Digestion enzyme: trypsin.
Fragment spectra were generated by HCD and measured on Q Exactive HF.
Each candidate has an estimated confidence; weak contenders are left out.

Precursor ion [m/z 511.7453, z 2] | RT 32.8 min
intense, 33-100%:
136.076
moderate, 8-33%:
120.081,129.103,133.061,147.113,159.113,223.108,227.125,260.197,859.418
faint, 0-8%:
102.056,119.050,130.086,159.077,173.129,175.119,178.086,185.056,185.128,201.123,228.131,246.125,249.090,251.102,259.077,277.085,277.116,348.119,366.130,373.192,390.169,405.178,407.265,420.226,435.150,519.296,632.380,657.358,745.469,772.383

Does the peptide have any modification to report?
None.

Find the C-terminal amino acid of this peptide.
K (lysine).

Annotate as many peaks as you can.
{"147.113": "y1+ +K", "260.197": "y2+ +L", "407.265": "y3+ +F", "657.358": "y5+ +SY", "772.383": "y6+ +D", "859.418": "y7+ +S", "251.102": "b2+ +YS", "366.130": "b3+ +D", "129.103": "y1-H2O+", "130.086": "y1-NH3+", "348.119": "b3-H2O+", "435.150": "b4-H2O+", "223.108": "a2+", "120.081": "immonium F", "136.076": "immonium Y"}

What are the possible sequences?
YSDSYFLK, 99%